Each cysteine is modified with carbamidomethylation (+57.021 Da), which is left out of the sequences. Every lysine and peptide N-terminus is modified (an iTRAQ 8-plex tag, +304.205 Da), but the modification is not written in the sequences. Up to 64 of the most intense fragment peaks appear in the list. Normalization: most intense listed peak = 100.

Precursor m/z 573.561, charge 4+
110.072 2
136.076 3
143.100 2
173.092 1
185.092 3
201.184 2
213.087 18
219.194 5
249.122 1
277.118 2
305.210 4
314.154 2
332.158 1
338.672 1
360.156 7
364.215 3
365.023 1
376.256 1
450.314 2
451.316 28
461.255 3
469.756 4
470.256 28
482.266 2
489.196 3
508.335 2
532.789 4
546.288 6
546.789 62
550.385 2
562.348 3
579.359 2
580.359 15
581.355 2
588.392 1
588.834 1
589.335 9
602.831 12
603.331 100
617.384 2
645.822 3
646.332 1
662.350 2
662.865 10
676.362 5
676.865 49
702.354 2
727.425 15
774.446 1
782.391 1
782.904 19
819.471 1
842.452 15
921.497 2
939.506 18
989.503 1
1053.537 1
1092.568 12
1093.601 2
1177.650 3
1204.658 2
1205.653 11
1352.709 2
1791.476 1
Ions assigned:
* 451.316 = y1+
* 580.359 = y2+
* 727.425 = y3+
* 364.215 = y3++
* 842.452 = y4+
* 939.506 = y5+
* 470.256 = y5++
* 482.266 = b7++
* 1092.568 = b8+
* 546.789 = b8++
* 1205.653 = b9+
* 603.331 = b9++
* 1352.709 = b10+
* 676.865 = b10++
* 782.904 = b12++
* 562.348 = y2-H2O+
* 921.497 = y5-H2O+
* 461.255 = y5-H2O++
* 774.446 = b4-H2O+
* 1177.650 = a9+
* 185.092 = PS internal
* 213.087 = PD internal
* 249.122 = FQ(+0.98)-CO internal
* 277.118 = FQ(+0.98) internal
* 360.156 = FPD internal
* 489.196 = PDFQ(+0.98) internal
* 305.210 = cleaved tag
Assignment: FRPSGGGELFPDFQ(+0.98)K, probability 99%
Modified residues: deamidation on Q14; Chemical formula: C92[13C]14H159N25[15N]2O29; Bond coverage: 8 of 14; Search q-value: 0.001; Observed mass: 2290.215 Da; Order not shown by the fragments: F1-G7

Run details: Sample organism: Phaeodactylum tricornutum. Recorded for this sample: material: cells. The proteins underwent trypsin digestion. Acquired on LTQ Orbitrap Velos.